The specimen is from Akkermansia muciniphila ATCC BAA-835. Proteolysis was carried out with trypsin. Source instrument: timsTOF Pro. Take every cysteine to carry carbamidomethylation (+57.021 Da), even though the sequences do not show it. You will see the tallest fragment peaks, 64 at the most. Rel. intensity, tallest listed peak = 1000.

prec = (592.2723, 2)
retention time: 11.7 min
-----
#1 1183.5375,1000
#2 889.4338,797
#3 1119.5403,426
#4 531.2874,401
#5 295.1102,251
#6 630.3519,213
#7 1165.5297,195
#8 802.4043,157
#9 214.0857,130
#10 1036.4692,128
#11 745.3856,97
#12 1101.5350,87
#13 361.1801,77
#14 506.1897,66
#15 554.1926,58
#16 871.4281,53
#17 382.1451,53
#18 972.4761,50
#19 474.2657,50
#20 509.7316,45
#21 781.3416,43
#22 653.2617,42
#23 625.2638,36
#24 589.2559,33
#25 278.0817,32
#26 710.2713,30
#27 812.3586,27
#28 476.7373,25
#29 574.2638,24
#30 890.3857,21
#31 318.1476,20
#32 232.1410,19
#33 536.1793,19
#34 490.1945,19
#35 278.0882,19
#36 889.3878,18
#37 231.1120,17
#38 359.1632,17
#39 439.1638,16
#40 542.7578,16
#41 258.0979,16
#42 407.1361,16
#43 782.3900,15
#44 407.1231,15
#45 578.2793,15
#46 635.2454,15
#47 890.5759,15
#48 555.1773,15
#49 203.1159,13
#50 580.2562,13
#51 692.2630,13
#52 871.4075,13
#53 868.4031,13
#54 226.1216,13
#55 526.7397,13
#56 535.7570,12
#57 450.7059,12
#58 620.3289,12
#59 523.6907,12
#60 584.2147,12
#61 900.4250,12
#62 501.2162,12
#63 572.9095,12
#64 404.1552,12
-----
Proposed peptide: FM[+15.9949]SGDVGIEGR
Match confidence: very high
Modifications: oxidation on M2 | Elemental formula: C49H78N14O18S | Calculated monoisotopic mass: 1182.5339 Da | Matched intensity: 72% | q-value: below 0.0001 | Observed mass: 1182.530 Da | Order not shown by the fragments: G10-R11
Marked peaks: 231.11 is b2-CH4SO | 232.14 is y2 | 295.11 is b2 | 361.18 is y3 | 382.15 is b3 | 407.12 is M[+15.9949]SGD internal | 439.16 is b4 | 474.27 is y4 | 490.19 is b5-CH4SO | 509.73 is y10-H2O(2+) | 531.29 is y5 | 536.18 is b5-H2O | 554.19 is b5 | 589.26 is b6-CH4SO | 625.26 is a6 | 630.35 is y6 | 635.25 is b6-H2O | 653.26 is b6 | 692.26 is b7-H2O | 710.27 is b7 | 745.39 is y7 | 802.40 is y8 | 871.43 is y9-H2O | 889.43 is y9 | 972.48 is y10-CH4SO | 1036.47 is y10 | 1183.54 is parent